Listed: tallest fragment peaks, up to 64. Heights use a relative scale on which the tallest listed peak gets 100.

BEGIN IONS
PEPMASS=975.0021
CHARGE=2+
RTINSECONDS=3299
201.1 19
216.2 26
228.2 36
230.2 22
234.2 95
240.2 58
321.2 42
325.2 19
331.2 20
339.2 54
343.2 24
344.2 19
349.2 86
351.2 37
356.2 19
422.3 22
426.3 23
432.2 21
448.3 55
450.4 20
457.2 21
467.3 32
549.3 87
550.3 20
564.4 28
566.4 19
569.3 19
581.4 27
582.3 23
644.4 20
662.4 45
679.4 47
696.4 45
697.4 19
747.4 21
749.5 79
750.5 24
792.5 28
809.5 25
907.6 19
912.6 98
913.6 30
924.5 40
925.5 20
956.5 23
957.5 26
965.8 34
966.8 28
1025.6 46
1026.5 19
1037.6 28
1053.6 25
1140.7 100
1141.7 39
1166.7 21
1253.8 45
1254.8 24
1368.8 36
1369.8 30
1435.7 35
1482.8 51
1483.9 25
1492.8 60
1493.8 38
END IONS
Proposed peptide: VQQQPVVVFDM(ox)GSNKTR (90%)
Modified residues: oxidation on M11
Chemical formula: C83H137N25O27S
Error: +3.1 ppm
Explained intensity: 31%
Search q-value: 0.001
From protein: Actin-like protein, putative (Tb11.01.1870, Q383R8)
Protein's organism: Trypanosoma brucei
Fragment assignments:
mz,ion
228.2,b2
339.2,b3-NH3
356.2,b3
467.3,b4-NH3
564.4,b5-NH3
581.4,b5
644.4,y6-H2O
662.4,y6
792.5,y7-NH3
809.5,y7
924.5,y8
925.5,y8 iso1
965.8,p-H2O++
1025.6,b9
1026.5,b9 iso1
1053.6,y9-H2O
1140.7,b10
1141.7,b10 iso1
1368.8,y12
1369.8,y12 iso1

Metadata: The sample material stems from Trypanosoma brucei. The study asks how the organizer protein RESC14 shapes protein interactions within the RNA editing substrate binding complex in Trypanosoma brucei mitochondria. RESC6 and RESC8 were TurboID-tagged in a RESC14 RNAi background, biotinylated mitochondrial proteins were pulled down with streptavidin, and the parental 29-13 cells served as the negative control. Experimental condition: strain: procyclic form 29-13; material: mitochondrial extract; extract: streptavidin pulldown of biotinylated proteins; genotype: RESC8-TurboID, RESC14 RNAi. The protease here was trypsin. Spectra were recorded on Orbitrap Fusion Lumos using HCD fragmentation. MS2 resolution: low (0.5 m/z tolerance).